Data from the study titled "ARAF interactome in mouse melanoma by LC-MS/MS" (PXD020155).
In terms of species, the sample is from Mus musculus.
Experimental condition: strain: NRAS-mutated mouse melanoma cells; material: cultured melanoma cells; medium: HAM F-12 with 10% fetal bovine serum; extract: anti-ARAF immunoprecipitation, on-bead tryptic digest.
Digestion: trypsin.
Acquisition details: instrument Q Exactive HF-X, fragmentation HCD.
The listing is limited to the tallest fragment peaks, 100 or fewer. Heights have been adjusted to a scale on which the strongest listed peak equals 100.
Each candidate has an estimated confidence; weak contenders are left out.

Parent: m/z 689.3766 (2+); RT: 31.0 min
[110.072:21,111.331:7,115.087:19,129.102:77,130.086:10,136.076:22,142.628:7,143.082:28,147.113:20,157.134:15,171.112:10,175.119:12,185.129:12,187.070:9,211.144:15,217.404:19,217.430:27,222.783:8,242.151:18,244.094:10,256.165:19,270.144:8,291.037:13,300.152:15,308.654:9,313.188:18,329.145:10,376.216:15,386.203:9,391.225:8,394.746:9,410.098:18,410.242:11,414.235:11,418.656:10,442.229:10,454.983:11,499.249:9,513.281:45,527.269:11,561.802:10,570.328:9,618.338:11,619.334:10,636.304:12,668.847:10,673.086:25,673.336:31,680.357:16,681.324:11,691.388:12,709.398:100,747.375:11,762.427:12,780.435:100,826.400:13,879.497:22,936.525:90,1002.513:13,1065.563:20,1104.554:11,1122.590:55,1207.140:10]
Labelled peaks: y7 = 780.435, y6 = 709.398, y9 = 936.525, y1-H2O = 129.102, y11 = 1122.590, y4 = 513.281, b2 = 143.082, y8 = 879.497, immonium H = 110.072, y1 = 147.113, y10 = 1065.563, b3 = 256.165, a2 = 115.087, b4 = 313.188, internal ALG = 242.151, internal AL-CO = 157.134, y3 = 376.216, y6-H2O = 691.388, y7-H2O = 762.427, internal AL = 185.129, y12++ = 618.338, a5 = 414.235, y11++ = 561.802, internal LG = 171.112, b5 = 442.229, y1-NH3 = 130.086, internal GQ[+0.9840]G = 244.094, internal GQ[+0.9840] = 187.070, b6 = 499.249
Interpretation: AALGQ[+0.9840]GVAPVHTQK
Confidence in the match: near certain, 99%
Molecular formula: C60H100N18O19
Monoisotopic mass: 1376.7412 Da
Backbone bonds with an ion: 10 of 13
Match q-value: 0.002
Protein's organism: Mus musculus
Neutral mass: 1376.739 Da